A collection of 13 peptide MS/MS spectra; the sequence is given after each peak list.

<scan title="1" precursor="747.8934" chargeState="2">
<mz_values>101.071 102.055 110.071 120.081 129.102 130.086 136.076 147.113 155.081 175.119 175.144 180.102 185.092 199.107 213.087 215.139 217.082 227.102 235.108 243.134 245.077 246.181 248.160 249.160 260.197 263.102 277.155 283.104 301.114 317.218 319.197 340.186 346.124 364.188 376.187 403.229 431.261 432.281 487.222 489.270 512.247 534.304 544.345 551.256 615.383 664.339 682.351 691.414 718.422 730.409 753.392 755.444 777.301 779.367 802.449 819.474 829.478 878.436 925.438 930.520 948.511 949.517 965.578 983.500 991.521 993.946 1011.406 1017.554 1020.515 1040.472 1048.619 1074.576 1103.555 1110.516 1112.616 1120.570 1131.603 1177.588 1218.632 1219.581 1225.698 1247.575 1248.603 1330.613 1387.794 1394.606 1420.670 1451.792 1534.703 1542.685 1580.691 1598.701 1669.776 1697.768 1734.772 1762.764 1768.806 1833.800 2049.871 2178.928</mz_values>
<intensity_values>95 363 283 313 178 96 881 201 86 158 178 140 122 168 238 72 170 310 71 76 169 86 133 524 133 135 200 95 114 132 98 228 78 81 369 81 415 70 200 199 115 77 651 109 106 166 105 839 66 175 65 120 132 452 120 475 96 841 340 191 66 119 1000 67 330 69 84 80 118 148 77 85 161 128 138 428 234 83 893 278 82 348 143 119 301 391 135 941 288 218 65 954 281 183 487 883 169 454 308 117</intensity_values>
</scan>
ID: YLSGGSTVDLVLDR
Conf.: near certain
What each peak is: 175.119 (y1) | 403.229 (y3) | 615.383 (y5) | 730.409 (y6) | 829.478 (y7) | 930.520 (y8) | 1017.554 (y9) | 1074.576 (y10) | 1131.603 (y11) | 1218.632 (y12) | 277.155 (b2) | 364.188 (b3) | 249.160 (a2) | 136.076 (Y immonium)

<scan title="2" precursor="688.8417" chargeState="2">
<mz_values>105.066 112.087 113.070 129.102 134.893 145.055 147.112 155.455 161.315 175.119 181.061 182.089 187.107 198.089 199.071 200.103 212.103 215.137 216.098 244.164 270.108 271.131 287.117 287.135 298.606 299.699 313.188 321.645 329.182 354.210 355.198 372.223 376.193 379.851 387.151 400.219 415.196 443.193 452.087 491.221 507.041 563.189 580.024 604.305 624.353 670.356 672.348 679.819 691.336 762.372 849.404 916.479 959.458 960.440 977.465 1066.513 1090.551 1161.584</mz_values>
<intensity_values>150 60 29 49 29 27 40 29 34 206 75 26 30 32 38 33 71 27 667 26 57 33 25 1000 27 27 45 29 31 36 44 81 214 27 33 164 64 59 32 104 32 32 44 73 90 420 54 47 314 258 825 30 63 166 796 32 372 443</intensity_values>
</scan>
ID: SQALQSASIDGGSR
Conf.: near certain
What each peak is: 175.119 (y1) | 376.193 (y4) | 491.221 (y5) | 604.305 (y6) | 691.336 (y7) | 762.372 (y8) | 849.404 (y9) | 977.465 (y10) | 1090.551 (y11) | 1161.584 (y12) | 216.098 (b2) | 287.135 (b3) | 400.219 (b4) | 959.458 (y10-H2O) | 960.440 (y10-NH3) | 198.089 (b2-H2O) | 199.071 (b2-NH3) | 270.108 (b3-NH3) | 372.223 (a4) | 200.103 (internal-QA) | 313.188 (internal-QAL) | 329.182 (internal-LQS) | 112.087 (R-NH3 immonium)

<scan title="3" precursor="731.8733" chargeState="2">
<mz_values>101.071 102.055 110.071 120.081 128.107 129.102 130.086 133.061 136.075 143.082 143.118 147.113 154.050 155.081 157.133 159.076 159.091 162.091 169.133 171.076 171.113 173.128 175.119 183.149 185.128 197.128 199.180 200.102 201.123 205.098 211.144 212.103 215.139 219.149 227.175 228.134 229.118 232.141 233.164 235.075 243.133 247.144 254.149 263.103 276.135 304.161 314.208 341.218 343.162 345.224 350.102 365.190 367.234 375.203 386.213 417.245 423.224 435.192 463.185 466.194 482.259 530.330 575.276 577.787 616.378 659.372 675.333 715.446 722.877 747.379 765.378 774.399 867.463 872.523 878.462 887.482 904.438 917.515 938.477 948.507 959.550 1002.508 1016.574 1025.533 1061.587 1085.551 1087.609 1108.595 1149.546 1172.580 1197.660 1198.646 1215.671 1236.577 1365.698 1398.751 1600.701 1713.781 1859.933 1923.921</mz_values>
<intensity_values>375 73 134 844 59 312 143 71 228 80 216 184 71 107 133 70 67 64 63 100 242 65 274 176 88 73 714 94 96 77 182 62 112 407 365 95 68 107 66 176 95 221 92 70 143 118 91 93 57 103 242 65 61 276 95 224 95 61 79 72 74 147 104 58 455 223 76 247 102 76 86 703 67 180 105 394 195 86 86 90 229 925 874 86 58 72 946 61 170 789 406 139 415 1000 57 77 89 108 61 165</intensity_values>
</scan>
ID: LLSM(+15.99)DIDEILER
Conf.: near certain
What each peak is: 175.119 (y1) | 304.161 (y2) | 417.245 (y3) | 530.330 (y4) | 659.372 (y5) | 774.399 (y6) | 887.482 (y7) | 1002.508 (y8) | 1149.546 (y9) | 575.276 (y9^2+) | 1236.577 (y10) | 675.333 (y11^2+) | 227.175 (b2) | 314.208 (b3) | 1085.551 (y9-CH4SO) | 1172.580 (y10-CH4SO) | 199.180 (a2) | 722.877 (prec-H2O^2+) | 350.102 (internal-SM(+15.99)D) | 463.185 (internal-LSM(+15.99)D) | 102.055 (E immonium)

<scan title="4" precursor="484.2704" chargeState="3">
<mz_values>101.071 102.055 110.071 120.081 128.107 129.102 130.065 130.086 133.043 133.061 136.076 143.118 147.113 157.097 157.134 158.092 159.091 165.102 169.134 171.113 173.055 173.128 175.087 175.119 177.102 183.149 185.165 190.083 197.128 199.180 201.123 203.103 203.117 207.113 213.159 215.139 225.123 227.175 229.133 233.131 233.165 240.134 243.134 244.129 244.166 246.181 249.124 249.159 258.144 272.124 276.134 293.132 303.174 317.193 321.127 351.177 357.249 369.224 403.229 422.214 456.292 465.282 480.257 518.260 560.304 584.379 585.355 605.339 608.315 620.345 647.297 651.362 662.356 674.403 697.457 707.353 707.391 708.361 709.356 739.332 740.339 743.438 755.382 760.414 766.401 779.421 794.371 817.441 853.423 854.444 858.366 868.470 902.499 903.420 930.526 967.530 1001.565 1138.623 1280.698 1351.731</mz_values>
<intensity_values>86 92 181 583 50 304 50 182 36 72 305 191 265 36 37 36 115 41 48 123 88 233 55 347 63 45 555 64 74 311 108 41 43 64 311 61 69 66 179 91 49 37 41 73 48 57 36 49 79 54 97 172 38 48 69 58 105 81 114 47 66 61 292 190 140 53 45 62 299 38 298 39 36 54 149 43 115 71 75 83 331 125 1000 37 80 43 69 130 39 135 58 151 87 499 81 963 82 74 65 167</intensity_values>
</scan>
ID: VAAAHAIGSIAENVK
Conf.: very likely
What each peak is: 147.113 (y1) | 246.181 (y2) | 560.304 (y5) | 760.414 (y7) | 817.441 (y8) | 930.526 (y9) | 1001.565 (y10) | 1138.623 (y11) | 605.339 (y12^2+) | 1280.698 (y13) | 1351.731 (y14) | 171.113 (b2) | 129.102 (y1-H2O) | 130.086 (y1-NH3) | 143.118 (a2) | 102.055 (E immonium) | 110.071 (H immonium)

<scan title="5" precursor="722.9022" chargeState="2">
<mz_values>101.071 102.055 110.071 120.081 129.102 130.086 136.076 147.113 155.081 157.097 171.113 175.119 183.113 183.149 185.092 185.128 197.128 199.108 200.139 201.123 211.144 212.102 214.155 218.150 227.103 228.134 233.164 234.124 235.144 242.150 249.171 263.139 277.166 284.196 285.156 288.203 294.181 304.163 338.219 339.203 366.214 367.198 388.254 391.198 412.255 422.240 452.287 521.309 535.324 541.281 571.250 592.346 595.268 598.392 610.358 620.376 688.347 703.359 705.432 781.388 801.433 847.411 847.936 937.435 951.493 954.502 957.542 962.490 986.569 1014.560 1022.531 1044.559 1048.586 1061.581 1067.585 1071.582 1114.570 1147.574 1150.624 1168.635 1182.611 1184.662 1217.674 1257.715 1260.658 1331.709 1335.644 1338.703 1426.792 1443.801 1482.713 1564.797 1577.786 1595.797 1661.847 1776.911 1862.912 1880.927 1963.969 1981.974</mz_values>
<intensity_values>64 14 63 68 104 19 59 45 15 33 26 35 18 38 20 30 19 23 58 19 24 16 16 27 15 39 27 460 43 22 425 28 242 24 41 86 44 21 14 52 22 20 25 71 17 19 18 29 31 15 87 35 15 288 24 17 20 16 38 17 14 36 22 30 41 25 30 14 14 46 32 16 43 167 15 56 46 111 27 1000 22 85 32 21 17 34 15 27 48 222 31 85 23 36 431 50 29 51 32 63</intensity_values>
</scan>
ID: QVGVPNMVVFLNK
Conf.: very likely
What each peak is: 147.113 (y1) | 521.309 (y4) | 620.376 (y5) | 1061.581 (y9) | 1217.674 (y11) | 228.134 (b2) | 285.156 (b3) | 129.102 (y1-H2O) | 130.086 (y1-NH3) | 1044.559 (y9-NH3) | 366.214 (b4-H2O) | 367.198 (b4-NH3) | 101.071 (a1) | 200.139 (a2) | 120.081 (F immonium)

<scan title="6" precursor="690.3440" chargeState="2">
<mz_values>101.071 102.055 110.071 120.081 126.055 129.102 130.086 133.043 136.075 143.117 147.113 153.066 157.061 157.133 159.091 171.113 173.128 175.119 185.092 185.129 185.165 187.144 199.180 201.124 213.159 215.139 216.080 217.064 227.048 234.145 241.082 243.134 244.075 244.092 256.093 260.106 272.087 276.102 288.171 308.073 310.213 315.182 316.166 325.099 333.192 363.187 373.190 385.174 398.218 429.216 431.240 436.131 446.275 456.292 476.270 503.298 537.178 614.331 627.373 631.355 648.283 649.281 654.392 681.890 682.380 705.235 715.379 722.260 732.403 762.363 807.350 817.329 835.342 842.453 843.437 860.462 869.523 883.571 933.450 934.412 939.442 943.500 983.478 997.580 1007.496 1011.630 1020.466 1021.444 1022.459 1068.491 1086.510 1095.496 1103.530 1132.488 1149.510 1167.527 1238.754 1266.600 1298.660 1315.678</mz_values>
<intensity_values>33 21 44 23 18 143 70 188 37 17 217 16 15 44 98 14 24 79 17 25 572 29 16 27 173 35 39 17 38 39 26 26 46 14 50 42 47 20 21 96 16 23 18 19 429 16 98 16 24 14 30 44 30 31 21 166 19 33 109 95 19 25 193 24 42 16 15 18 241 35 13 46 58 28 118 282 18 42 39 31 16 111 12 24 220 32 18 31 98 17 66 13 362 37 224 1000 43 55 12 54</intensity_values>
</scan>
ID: LVC(+57.02)M(+15.99)QTQGIWK
Conf.: near certain
What each peak is: 147.113 (y1) | 333.192 (y2) | 446.275 (y3) | 503.298 (y4) | 631.355 (y5) | 732.403 (y6) | 860.462 (y7) | 1007.496 (y8) | 1167.527 (y9) | 1266.600 (y10) | 213.159 (b2) | 373.190 (b3) | 648.283 (b5) | 934.412 (b8) | 129.102 (y1-H2O) | 130.086 (y1-NH3) | 315.182 (y2-H2O) | 316.166 (y2-NH3) | 614.331 (y5-NH3) | 715.379 (y6-NH3) | 842.453 (y7-H2O) | 843.437 (y7-NH3) | 943.500 (y8-CH4SO) | 1103.530 (y9-CH4SO) | 1149.510 (y9-H2O) | 185.165 (a2) | 143.117 (internal-GI-CO) | 171.113 (internal-GI) | 260.106 (internal-VC(+57.02)) | 276.102 (internal-M(+15.99)Q) | 308.073 (internal-C(+57.02)M(+15.99)) | 436.131 (internal-C(+57.02)M(+15.99)Q) | 537.178 (internal-C(+57.02)M(+15.99)QT) | 101.071 (Q immonium) | 133.043 (C(cam) immonium) | 159.091 (W immonium)

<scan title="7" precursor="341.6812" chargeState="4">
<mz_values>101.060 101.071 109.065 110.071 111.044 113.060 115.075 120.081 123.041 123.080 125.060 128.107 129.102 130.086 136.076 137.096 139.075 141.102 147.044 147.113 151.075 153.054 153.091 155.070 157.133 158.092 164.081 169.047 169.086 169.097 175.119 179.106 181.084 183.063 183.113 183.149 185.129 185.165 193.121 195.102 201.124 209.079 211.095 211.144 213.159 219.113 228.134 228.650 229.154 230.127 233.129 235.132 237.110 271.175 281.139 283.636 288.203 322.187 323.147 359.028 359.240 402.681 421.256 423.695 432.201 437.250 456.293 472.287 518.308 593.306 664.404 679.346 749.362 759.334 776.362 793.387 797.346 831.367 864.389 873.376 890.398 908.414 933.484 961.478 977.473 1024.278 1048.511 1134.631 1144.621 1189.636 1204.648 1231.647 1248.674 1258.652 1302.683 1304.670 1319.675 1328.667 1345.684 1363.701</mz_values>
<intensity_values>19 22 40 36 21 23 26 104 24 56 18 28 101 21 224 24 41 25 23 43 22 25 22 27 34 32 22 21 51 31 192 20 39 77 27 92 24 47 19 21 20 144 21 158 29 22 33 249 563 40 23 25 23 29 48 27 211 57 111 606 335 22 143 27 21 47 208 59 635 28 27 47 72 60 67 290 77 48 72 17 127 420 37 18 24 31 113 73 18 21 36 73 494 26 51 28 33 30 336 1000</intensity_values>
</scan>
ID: YC(+57.02)KRYHPIAR
Conf.: very likely
What each peak is: 175.119 (y1) | 359.240 (y3) | 456.293 (y4) | 228.650 (y4^2+) | 908.414 (b6) | 158.092 (y1-NH3) | 1363.701 (prec) | 110.071 (H immonium) | 136.076 (Y immonium)

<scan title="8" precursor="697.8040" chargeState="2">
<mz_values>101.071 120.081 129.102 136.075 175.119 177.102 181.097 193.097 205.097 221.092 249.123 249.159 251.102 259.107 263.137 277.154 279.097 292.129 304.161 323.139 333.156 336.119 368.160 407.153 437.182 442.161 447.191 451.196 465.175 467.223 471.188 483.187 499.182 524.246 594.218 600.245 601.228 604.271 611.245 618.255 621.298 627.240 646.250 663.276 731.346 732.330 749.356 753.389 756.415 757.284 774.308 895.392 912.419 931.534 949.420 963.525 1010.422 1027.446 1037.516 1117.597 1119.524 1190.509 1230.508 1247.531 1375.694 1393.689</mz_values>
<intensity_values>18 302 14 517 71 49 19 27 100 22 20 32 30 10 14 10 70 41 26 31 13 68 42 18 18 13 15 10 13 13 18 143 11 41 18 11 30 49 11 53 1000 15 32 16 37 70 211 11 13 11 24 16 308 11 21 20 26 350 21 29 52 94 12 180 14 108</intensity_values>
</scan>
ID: FGYDYQPGYER
Conf.: near certain
What each peak is: 175.119 (y1) | 304.161 (y2) | 467.223 (y3) | 524.246 (y4) | 621.298 (y5) | 749.356 (y6) | 912.419 (y7) | 1027.446 (y8) | 1190.509 (y9) | 1247.531 (y10) | 205.097 (b2) | 368.160 (b3) | 483.187 (b4) | 646.250 (b5) | 774.308 (b6) | 604.271 (y5-NH3) | 731.346 (y6-H2O) | 732.330 (y6-NH3) | 895.392 (y7-NH3) | 1010.422 (y8-NH3) | 1230.508 (y10-NH3) | 465.175 (b4-H2O) | 757.284 (b6-NH3) | 177.102 (a2) | 618.255 (a5) | 193.097 (internal-GY-CO) | 221.092 (internal-GY) | 251.102 (internal-YD-CO) | 279.097 (internal-YD) | 292.129 (internal-YQ) | 336.119 (internal-GYD) | 407.153 (internal-DYQ) | 442.161 (internal-YDY) | 499.182 (internal-GYDY) | 101.071 (Q immonium) | 120.081 (F immonium) | 136.075 (Y immonium)

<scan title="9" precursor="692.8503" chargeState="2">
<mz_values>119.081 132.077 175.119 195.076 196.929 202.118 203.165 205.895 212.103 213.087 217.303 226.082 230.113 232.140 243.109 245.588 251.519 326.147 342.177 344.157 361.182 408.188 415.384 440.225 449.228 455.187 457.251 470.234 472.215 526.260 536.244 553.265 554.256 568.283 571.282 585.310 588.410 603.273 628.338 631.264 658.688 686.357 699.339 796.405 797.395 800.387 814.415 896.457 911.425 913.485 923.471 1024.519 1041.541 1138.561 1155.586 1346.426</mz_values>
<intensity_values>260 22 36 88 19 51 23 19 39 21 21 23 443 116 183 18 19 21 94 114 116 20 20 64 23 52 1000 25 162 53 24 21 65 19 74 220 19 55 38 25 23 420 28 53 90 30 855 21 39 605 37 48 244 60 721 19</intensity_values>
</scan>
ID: TQNQVQTQPQGR
Conf.: near certain
What each peak is: 175.119 (y1) | 232.140 (y2) | 457.251 (y4) | 585.310 (y5) | 686.357 (y6) | 814.415 (y7) | 913.485 (y8) | 1041.541 (y9) | 1155.586 (y10) | 230.113 (b2) | 344.157 (b3) | 472.215 (b4) | 571.282 (b5) | 699.339 (b6) | 800.387 (b7) | 440.225 (y4-NH3) | 568.283 (y5-NH3) | 796.405 (y7-H2O) | 797.395 (y7-NH3) | 896.457 (y8-NH3) | 1024.519 (y9-NH3) | 1138.561 (y10-NH3) | 212.103 (b2-H2O) | 213.087 (b2-NH3) | 326.147 (b3-H2O) | 455.187 (b4-NH3) | 554.256 (b5-NH3) | 911.425 (b8-NH3) | 202.118 (a2) | 243.109 (internal-QN) | 342.177 (internal-NQV) | 470.234 (internal-QNQV)

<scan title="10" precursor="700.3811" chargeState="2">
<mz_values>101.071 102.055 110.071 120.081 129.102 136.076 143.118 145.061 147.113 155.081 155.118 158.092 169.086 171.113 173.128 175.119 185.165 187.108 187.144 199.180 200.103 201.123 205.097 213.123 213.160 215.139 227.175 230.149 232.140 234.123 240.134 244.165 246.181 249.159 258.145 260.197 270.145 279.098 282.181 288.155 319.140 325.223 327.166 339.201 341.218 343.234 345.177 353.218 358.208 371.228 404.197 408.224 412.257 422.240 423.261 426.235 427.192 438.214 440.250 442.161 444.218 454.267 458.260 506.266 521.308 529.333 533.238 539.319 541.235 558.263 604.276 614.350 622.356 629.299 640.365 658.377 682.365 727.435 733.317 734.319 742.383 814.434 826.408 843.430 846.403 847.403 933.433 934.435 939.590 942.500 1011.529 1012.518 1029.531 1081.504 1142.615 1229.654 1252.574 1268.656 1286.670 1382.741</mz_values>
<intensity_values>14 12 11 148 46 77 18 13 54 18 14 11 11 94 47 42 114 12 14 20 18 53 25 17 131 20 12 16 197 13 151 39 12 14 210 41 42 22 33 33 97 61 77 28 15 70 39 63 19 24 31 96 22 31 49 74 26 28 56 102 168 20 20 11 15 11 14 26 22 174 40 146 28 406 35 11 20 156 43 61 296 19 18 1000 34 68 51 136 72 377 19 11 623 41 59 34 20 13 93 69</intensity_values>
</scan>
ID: IGSLSVTLANPDGR
Conf.: near certain
What each peak is: 175.119 (y1) | 232.140 (y2) | 444.218 (y4) | 558.263 (y5) | 629.299 (y6) | 742.383 (y7) | 843.430 (y8) | 942.500 (y9) | 1029.531 (y10) | 1142.615 (y11) | 1229.654 (y12) | 1286.670 (y13) | 171.113 (b2) | 258.145 (b3) | 371.228 (b4) | 458.260 (b5) | 658.377 (b7) | 158.092 (y1-NH3) | 427.192 (y4-NH3) | 541.235 (y5-NH3) | 826.408 (y8-NH3) | 1011.529 (y10-H2O) | 506.266 (y10-H2O^2+) | 1268.656 (y13-H2O) | 240.134 (b3-H2O) | 353.218 (b4-H2O) | 440.250 (b5-H2O) | 539.319 (b6-H2O) | 640.365 (b7-H2O) | 143.118 (a2) | 230.149 (a3) | 343.234 (a4) | 145.061 (internal-GS) | 173.128 (internal-SL-CO) | 187.108 (internal-SV) | 187.144 (internal-TL-CO) | 201.123 (internal-SL) | 215.139 (internal-TL) | 270.145 (internal-SLS-H2O) | 288.155 (internal-SLS) | 345.177 (internal-GSLS)

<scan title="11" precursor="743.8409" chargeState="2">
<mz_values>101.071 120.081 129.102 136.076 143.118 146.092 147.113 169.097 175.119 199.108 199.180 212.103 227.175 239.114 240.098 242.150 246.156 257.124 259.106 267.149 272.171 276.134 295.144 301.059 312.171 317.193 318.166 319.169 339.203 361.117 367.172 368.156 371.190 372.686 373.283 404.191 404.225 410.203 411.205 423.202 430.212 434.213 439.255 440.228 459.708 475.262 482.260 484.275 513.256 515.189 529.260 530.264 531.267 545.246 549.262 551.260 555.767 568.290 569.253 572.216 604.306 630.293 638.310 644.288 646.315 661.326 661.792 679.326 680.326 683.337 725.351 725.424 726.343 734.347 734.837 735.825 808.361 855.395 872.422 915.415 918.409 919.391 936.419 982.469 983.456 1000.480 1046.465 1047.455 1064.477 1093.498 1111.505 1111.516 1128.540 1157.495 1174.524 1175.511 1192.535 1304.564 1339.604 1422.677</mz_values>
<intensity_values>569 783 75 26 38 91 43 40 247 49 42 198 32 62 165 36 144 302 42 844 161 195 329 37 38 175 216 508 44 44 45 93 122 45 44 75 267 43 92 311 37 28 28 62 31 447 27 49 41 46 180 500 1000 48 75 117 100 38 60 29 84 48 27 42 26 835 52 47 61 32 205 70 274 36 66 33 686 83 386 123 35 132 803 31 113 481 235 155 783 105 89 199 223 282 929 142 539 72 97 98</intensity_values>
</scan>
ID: FFQQQM(+15.99)GEASAAR
Conf.: near certain
What each peak is: 175.119 (y1) | 246.156 (y2) | 317.193 (y3) | 404.225 (y4) | 475.262 (y5) | 604.306 (y6) | 661.326 (y7) | 808.361 (y8) | 936.419 (y9) | 1064.477 (y10) | 1192.535 (y11) | 1339.604 (y12) | 295.144 (b2) | 423.202 (b3) | 551.260 (b4) | 679.326 (b5) | 872.422 (y9-CH4SO) | 918.409 (y9-H2O) | 919.391 (y9-NH3) | 459.708 (y9-H2O^2+) | 1000.480 (y10-CH4SO) | 1046.465 (y10-H2O) | 1047.455 (y10-NH3) | 1128.540 (y11-CH4SO) | 1174.524 (y11-H2O) | 1175.511 (y11-NH3) | 661.792 (y12-NH3^2+) | 267.149 (a2) | 734.837 (prec-H2O^2+) | 257.124 (internal-QQ) | 276.134 (internal-FQ) | 404.191 (internal-FQQ) | 101.071 (Q immonium) | 120.081 (F immonium)

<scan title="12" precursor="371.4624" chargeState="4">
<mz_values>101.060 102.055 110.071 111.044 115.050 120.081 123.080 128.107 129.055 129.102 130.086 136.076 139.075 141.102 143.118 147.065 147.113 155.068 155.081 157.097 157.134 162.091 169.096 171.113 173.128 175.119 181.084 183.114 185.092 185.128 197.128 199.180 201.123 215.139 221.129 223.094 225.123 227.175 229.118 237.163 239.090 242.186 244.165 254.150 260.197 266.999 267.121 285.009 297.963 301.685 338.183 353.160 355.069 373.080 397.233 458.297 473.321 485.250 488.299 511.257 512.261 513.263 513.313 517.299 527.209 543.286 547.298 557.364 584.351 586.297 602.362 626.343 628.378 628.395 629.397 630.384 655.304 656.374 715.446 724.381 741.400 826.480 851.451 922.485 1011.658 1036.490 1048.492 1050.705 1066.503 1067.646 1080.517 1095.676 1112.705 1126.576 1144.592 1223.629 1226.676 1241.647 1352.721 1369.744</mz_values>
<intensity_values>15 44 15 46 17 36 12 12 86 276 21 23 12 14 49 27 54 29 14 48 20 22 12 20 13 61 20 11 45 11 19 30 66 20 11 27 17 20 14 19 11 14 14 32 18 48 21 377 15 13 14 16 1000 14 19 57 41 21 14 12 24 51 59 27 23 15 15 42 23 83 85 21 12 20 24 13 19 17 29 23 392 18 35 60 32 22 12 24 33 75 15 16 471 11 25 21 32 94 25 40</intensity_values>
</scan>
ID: LKPGENEIEGLKR
Conf.: very likely
What each peak is: 175.119 (y1) | 473.321 (y4) | 237.163 (y4^2+) | 602.362 (y5) | 301.685 (y5^2+) | 715.446 (y6) | 1144.592 (y10) | 1241.647 (y11) | 1369.744 (y12) | 242.186 (b2) | 584.351 (y5-H2O) | 826.480 (y7-H2O) | 1126.576 (y10-H2O) | 1223.629 (y11-H2O) | 1352.721 (y12-NH3) | 254.150 (b5-H2O^2+) | 102.055 (E immonium)

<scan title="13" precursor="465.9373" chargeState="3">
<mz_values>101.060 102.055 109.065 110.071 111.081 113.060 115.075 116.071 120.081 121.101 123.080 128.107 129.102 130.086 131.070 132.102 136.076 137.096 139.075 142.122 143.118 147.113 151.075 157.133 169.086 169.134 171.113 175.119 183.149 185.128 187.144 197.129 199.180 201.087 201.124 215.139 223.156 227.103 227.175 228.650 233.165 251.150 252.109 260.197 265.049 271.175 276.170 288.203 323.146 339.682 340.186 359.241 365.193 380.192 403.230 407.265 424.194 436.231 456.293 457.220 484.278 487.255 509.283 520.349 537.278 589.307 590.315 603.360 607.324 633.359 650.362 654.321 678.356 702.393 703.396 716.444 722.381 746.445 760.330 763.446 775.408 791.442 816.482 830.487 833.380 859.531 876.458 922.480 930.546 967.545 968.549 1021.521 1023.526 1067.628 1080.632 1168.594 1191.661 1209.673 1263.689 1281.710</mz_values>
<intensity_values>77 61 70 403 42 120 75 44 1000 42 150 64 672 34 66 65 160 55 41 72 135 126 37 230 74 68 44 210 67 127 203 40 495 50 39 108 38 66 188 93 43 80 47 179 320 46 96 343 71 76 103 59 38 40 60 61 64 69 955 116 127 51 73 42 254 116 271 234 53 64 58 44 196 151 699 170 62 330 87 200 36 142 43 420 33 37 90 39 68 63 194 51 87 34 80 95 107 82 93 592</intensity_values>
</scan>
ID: LTNAHLPELFKL
Conf.: near certain
What each peak is: 132.102 (y1) | 260.197 (y2) | 407.265 (y3) | 520.349 (y4) | 746.445 (y6) | 859.531 (y7) | 1067.628 (y9) | 215.139 (b2) | 537.278 (b5) | 650.362 (b6) | 876.458 (b8) | 197.129 (b2-H2O) | 187.144 (a2) | 509.283 (a5) | 323.146 (internal-NAH) | 340.186 (internal-LPE) | 424.194 (internal-TNAH) | 436.231 (internal-NAHL) | 487.255 (internal-PELF) | 102.055 (E immonium) | 110.071 (H immonium) | 120.081 (F immonium)

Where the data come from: In terms of species, the sample is from Nicotiana benthamiana. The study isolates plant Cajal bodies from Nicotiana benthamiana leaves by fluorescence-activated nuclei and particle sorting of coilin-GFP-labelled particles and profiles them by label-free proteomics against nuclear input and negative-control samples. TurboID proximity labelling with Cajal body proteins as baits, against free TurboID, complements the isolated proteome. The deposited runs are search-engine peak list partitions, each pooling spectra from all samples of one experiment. Digestion: trypsin. Multiply charged fragments may be listed at their singly charged m/z, since the data were charge-deconvoluted.